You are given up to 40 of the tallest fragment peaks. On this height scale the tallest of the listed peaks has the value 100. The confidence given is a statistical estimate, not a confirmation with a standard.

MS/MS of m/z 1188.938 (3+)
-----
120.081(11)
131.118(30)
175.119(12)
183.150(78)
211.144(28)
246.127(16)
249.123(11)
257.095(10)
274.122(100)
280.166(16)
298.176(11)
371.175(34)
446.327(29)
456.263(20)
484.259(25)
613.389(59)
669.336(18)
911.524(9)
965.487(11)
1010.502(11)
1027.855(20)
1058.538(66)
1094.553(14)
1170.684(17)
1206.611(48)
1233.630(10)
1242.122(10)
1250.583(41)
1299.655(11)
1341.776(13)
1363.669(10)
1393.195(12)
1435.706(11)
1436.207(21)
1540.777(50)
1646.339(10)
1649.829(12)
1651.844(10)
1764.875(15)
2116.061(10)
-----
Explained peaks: 120.081 = imm F | 175.119 = y1 | 183.150 = int PI-CO | 211.144 = int PI | 246.127 = a2 | 274.122 = b2 | 280.166 = int PIS-H2O | 298.176 = int PIS | 371.175 = b3 | 456.263 = a4 | 484.259 = b4 | 669.336 = int PISWNA | 1058.538 = y19^2+ | 1206.611 = y22^2+ | 1242.122 = y23^2+ | 1250.583 = y10 | 1363.669 = y11 | 1435.706 = y26^2+ | 1436.207 = y26^2+ M+1 | 1540.777 = y28^2+ | 2116.061 = y19
Shortlist:
#1 LC(+57.02)PIPISWNAPQAPPGPGPHLLPSNEC(+57.02)VELFR at M+1 | 90%
Formula: C162H247N43O44S2
Calculated monoisotopic mass: 3562.7854 Da
Backbone bonds with an ion: 10 of 31
From protein: Interferon regulatory factor 9 (IRF9, Q00978)
Observed mass: 3563.792 Da (M+1 peak)
Order taken from the database: L1-C2, P5-I6, S7-N9, P11-A13, P14-L21, P23-F31

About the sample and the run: Species of origin: Homo sapiens. The protease used was trypsin. The technique used to fragment the peptides was HCD.